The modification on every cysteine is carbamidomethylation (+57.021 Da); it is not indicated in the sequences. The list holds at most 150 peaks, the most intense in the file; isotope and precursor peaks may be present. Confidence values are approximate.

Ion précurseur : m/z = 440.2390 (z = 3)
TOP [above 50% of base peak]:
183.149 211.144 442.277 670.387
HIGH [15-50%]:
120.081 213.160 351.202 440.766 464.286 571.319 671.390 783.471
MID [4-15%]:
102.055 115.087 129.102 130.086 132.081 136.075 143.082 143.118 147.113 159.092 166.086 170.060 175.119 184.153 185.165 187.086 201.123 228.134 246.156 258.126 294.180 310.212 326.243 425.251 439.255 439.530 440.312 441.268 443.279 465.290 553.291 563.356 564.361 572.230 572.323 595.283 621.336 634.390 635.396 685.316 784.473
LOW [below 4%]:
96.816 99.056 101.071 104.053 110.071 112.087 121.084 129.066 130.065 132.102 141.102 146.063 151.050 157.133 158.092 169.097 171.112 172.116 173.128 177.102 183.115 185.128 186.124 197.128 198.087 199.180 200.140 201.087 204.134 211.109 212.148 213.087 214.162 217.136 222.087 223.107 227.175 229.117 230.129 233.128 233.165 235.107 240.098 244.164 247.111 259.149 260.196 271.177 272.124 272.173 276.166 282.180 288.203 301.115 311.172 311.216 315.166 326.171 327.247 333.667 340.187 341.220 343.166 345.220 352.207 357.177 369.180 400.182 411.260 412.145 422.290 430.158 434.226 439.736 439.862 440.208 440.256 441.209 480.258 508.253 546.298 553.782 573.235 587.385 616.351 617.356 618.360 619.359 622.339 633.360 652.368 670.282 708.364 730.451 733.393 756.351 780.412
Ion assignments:
| m/z | ion |
|---|---|
| 147.113 | y1 |
| 294.180 | y2 |
| 351.202 | y3 |
| 464.286 | y4 |
| 563.356 | y5 |
| 282.180 | y5^2+ |
| 634.390 | y6 |
| 143.082 | b2 |
| 272.124 | b3 |
| 400.182 | b4 |
| 572.230 | b6 |
| 685.316 | b7 |
| 756.351 | b8 |
| 129.102 | y1-H2O |
| 130.086 | y1-NH3 |
| 730.451 | y7-NH3 |
| 115.087 | a2 |
| 101.071 | imm Q |
| 102.055 | imm E |
| 120.081 | imm F |
| 121.084 | imm F 13C |
| 352.207 | y3 13C |
| 465.290 | y4 13C |
| 564.361 | y5 13C |
| 573.235 | b6 13C |
| 635.396 | y6 13C |
Peptide candidates:
- AAEQGDIAVLGFK - 0.99
Modified residues: none; Monoisotopic mass: 1317.6929 Da; Bonds covered: 10 of 12; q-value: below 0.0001; Residues whose order the peaks leave open: G5-D6

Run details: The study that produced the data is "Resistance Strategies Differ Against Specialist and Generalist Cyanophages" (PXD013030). Digestion: trypsin. The mass spectrometer used was Q Exactive, with HCD as the fragmentation method.